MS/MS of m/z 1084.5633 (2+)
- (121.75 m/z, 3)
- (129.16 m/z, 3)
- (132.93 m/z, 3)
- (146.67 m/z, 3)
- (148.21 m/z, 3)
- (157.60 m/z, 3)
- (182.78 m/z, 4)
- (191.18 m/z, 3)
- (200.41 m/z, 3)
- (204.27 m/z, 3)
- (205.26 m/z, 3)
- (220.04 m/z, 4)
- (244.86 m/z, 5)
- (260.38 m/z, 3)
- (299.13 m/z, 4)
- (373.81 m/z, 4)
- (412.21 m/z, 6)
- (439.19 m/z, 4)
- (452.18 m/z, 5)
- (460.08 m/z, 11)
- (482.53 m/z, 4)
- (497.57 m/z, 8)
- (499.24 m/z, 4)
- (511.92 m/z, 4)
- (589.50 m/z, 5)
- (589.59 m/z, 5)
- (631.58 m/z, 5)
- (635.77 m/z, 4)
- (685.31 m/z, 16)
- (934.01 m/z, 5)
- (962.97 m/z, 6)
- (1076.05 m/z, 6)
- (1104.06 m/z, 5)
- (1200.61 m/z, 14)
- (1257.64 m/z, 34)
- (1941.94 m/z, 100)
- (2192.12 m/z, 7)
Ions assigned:
- 1200.61: y12
- 1257.64: y13
- 1941.94: y21
- 962.97: y21-17^2+
- 1076.05: precursor-17^2+
- 299.13: PSGG internal
First choice: LLPSGGISADGPPTTLSGTGVDR - 0.60; or something else - 0.40

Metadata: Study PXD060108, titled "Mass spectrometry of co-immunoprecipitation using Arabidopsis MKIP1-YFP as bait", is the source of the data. Species: Arabidopsis thaliana. Conditions of this sample: strain: Col-0; extract: anti-YFP co-immunoprecipitate. Enzymatic digestion was performed using trypsin. Instrument of acquisition: Q Exactive. Note that fragments of known charge are reported as if singly charged.